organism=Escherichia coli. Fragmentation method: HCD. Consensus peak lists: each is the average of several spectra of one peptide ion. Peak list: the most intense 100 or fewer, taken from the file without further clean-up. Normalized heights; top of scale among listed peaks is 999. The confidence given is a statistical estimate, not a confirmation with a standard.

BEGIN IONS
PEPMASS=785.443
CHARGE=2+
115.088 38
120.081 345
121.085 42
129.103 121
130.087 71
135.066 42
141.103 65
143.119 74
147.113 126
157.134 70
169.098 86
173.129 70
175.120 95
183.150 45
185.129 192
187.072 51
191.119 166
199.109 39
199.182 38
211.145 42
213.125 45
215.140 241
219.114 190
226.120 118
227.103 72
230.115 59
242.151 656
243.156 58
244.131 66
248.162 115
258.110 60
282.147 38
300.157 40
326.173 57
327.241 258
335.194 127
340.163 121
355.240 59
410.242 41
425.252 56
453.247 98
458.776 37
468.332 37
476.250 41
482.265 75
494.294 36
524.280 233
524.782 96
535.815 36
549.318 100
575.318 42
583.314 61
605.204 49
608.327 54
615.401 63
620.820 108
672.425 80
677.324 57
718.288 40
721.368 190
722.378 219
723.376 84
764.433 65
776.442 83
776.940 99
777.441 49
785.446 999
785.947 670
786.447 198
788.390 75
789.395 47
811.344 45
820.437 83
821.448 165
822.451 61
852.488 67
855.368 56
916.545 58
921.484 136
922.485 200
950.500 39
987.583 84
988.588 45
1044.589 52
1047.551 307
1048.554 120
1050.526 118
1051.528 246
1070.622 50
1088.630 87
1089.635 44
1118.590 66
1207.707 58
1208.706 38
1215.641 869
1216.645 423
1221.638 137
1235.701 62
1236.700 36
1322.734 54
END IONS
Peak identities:
m/z 147.11: y(1) +K
m/z 248.16: y(2) +T
m/z 335.19: y(3) +S
m/z 482.27: y(4) +F
m/z 583.31: y(5) +T
m/z 1215.64: y(11)
m/z 608.33: y(11)++
m/z 468.33: b(4)
m/z 615.40: b(5) +F
m/z 672.43: b(6) +G
m/z 916.55: b(8) +PF
m/z 458.78: b(8)++
m/z 987.58: b(9) +A
m/z 494.29: b(9)++
m/z 1088.63: b(10) +T
m/z 1235.70: b(11) +F
m/z 1322.73: b(12) +S
m/z 129.10: y(1)-H2O
m/z 130.09: y(1)-NH3
m/z 1070.62: b(10)-H2O
m/z 535.82: b(10)-H2O++
m/z 1207.71: a(11)
m/z 776.44: prec-H2O++
m/z 776.94: prec-NH3++
m/z 785.45: prec++
m/z 120.08: imm(F)
m/z 121.09: imm(F) 13C
m/z 777.44: prec-NH3++ 13C
m/z 785.95: prec++ 13C
m/z 786.45: prec++ 13C2
m/z 988.59: b(9) 13C
m/z 1089.64: b(10) 13C
m/z 1208.71: a(11) 13C
m/z 1216.65: y(11) 13C
m/z 1236.70: b(11) 13C
Candidates: {"RVVLFGPFATFSTK": 0.99}
Molecular formula: C76H116N18O18 | Theoretical neutral mass: 1568.8715 Da | Stretches of unproven order: R1-V3, P7-F8